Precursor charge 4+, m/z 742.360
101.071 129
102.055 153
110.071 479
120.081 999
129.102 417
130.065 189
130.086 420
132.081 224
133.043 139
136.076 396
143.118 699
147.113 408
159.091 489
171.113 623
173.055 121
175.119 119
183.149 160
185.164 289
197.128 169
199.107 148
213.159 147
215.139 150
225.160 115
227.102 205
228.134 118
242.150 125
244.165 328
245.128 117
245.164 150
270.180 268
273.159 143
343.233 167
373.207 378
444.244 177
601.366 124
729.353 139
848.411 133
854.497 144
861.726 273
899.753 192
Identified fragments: y1 at 147.113, y3 at 373.207, y4 at 444.244, y7 at 848.411, y23^3+ at 861.726, b2 at 171.113, b3 at 270.180, y1-18 at 129.102, y1-17 at 130.086, a2 at 143.118, int VL-28 at 185.164, int LT-18 at 197.128, int PE-28 at 199.107, int VL at 213.159, int LT at 215.139, int PE at 227.102, int LQ at 242.150, imm. Q at 101.071, imm. E at 102.055, imm. H at 110.071, imm. F at 120.081, imm. C(cam) at 133.043
Peptide matches:
1) AVVLTTGGFSC(+57.02)DHSKEDSLLQEFAPEK with an M+1 precursor (prob. 80%)

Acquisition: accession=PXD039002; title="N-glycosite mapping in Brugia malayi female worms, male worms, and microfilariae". Organism(s): Brugia malayi. Sample details: material: microfilariae; time: microfilariae; treatment: PNGase F deglycosylation in 18O water; extract: total tryptic peptides (no enrichment). Protein digestion was performed with trypsin. Precursors were fragmented using HCD; instrument: Q Exactive.